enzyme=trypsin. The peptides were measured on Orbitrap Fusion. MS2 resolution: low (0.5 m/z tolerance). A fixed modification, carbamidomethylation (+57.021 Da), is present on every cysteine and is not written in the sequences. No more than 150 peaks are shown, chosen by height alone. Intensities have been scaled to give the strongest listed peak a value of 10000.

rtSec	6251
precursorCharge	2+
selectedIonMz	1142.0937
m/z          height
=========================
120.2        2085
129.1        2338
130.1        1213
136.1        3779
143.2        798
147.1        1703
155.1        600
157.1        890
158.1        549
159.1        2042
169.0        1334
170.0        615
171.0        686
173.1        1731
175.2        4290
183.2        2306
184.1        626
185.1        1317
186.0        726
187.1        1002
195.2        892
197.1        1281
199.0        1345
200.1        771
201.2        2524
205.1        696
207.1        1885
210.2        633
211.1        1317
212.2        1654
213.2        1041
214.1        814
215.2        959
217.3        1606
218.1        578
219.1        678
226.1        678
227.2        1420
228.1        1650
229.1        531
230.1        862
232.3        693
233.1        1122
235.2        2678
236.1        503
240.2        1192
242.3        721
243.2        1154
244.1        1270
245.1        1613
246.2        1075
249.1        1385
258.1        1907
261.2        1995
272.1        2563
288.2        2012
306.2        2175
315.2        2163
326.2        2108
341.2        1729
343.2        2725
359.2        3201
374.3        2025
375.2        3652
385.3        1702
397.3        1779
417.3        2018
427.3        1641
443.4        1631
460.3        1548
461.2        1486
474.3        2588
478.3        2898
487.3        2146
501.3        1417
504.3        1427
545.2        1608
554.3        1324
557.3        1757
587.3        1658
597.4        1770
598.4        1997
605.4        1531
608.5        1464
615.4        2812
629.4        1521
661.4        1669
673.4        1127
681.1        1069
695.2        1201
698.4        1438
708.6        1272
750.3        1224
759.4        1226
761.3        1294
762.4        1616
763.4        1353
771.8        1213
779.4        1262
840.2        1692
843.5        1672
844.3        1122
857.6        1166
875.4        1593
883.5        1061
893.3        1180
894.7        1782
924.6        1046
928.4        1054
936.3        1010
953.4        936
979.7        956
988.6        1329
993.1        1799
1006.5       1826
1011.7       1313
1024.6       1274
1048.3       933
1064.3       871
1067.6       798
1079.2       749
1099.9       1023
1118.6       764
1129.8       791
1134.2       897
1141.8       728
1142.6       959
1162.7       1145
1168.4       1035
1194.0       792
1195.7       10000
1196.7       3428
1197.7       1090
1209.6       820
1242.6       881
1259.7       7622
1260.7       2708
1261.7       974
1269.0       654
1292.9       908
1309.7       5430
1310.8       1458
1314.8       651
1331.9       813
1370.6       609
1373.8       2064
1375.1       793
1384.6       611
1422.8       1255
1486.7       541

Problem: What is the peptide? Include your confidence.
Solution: YAASLSGFLNPSSLLM(+15.99)QQAIR
How sure: 99%

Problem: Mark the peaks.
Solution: 120.2 [F immonium] | 175.2 [y1+] | 207.1 [a2+] | 235.2 [b2+] | 288.2 [y2+ or b3-H2O+] | 306.2 [b3+] | 341.2 [y3-H2O+] | 359.2 [y3+] | 375.2 [b4-H2O+] | 478.3 [a5+] | 487.3 [y4+] | 597.4 [y5-H2O+] | 598.4 [y5-NH3+] | 615.4 [y5+] | 762.4 [y6+] | 779.4 [b8-H2O+] | 875.4 [y7+] | 988.6 [y8+] | 1006.5 [b10-H2O+] | 1024.6 [b10+] | 1162.7 [y10+] | 1259.7 [y11+] | 1260.7 [y11+ isotope] | 1373.8 [y12+] | 1486.7 [y13+]